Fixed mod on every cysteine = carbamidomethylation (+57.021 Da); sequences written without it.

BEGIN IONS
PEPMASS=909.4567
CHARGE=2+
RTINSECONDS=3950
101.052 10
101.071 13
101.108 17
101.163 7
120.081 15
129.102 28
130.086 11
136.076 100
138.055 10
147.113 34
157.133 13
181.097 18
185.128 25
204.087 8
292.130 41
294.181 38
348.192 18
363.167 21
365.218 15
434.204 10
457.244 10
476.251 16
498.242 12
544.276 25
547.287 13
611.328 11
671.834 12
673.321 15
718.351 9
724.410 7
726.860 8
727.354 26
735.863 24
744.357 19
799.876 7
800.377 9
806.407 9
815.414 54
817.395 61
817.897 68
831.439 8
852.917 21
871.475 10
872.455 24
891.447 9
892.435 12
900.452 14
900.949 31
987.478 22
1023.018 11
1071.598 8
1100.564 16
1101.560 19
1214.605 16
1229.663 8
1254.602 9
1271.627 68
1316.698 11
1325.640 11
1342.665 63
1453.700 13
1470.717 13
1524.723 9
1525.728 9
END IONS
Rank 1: LAYQAGNLDKAESYFK (50%); or LAYQAGNIDKAESYFK (50%)
The I/L forms fit the peaks equally well.
Measured neutral mass: 1816.899 Da
What each peak is (first sequence):
| m/z | ion |
|---|---|
| 101.071 | Q immonium |
| 101.108 | K immonium |
| 120.081 | F immonium |
| 129.102 | y1-H2O |
| 130.086 | y1-NH3 |
| 136.076 | Y immonium |
| 147.113 | y1 |
| 157.133 | a2 |
| 185.128 | b2 |
| 292.130 | int. YQ |
| 294.181 | y2 |
| 348.192 | b3 |
| 363.167 | int. AYQ |
| 434.204 | int. AYQA |
| 457.244 | y3 |
| 476.251 | b4 |
| 544.276 | y4 |
| 547.287 | b5 |
| 671.834 | y12++ |
| 673.321 | y5 |
| 718.351 | b7 |
| 726.860 | y13-H2O++ |
| 727.354 | y13-NH3++ |
| 735.863 | y13++ |
| 744.357 | y6 |
| 817.395 | y14++ |
| 817.897 | y14++ M+1 |
| 831.439 | b8 |
| 852.917 | y15++ |
| 872.455 | y7 |
| 900.452 | parent-H2O++ |
| 900.949 | parent-NH3++ |
| 987.478 | y8 |
| 1100.564 | y9 |
| 1101.560 | y9 M+1 |
| 1214.605 | y10 |
| 1254.602 | y11-NH3 |
| 1271.627 | y11 |
| 1325.640 | y12-NH3 |
| 1342.665 | y12 |
| 1453.700 | y13-NH3 |
| 1470.717 | y13 |
| 1524.723 | b14 |
| 1525.728 | b14 M+1 |
Likely also present: STPSESGTSLFILHEGR [z=2] - y4 498.242, y5 611.328, y6 724.410, y7 871.475, y9 1071.598, y11 1229.663, y12 1316.698

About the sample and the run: Proteolysis: trypsin. Setup: Orbitrap Exploris 480, HCD.